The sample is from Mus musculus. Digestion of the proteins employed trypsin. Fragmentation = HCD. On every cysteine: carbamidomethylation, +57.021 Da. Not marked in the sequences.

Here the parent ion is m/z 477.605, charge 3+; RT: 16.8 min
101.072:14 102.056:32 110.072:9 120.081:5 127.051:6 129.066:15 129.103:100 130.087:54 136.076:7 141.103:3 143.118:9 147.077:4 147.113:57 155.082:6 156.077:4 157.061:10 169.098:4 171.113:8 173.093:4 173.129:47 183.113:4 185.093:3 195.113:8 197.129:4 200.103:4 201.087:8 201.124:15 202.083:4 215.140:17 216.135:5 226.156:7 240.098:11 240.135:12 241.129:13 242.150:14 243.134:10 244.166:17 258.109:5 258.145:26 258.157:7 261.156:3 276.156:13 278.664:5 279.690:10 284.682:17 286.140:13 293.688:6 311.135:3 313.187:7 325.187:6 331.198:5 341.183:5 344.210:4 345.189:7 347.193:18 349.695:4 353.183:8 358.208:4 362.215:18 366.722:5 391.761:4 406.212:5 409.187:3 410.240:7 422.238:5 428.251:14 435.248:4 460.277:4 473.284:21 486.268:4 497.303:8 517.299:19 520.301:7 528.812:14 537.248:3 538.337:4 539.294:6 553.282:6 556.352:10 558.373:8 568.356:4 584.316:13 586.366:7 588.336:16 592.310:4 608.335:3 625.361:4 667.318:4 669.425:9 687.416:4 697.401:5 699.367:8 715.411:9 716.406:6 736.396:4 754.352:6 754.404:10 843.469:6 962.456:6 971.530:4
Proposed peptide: TRSKLEQAGLAEK (very strong)
Chemical formula: C60H107N19O21 | Backbone bonds with an ion: 11 of 12 | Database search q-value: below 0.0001 | From protein: Histocompatibility 2, Q region locus 2 (H2-Q2, Q4KN81) | Protein's organism: Mus musculus | Measured neutral mass: 1429.793 Da
Matched peaks: y(1) = 147.11, y(2) = 276.16, y(3) = 347.19, y(4) = 460.28, y(5) = 517.30, y(6) = 588.34, b(2) = 258.16, b(3) = 345.19, b(4) = 473.28, b(5) = 586.37, b(5)^2+ = 293.69, b(6) = 715.41, b(6)^2+ = 358.21, b(7) = 843.47, b(7)^2+ = 422.24, b(9) = 971.53, b(9)^2+ = 486.27, y(1)-H2O = 129.10, y(1)-NH3 = 130.09, y(2)-H2O = 258.15, y(7)-NH3 = 699.37, b(2)-NH3 = 241.13, b(5)-H2O = 568.36, b(5)-H2O^2+ = 284.68, b(6)-H2O = 697.40, b(6)-NH3^2+ = 349.70, a(5) = 558.37, a(6) = 687.42, int AGL = 242.15, int AGLA = 313.19, imm(Q) = 101.07, imm(E) = 102.06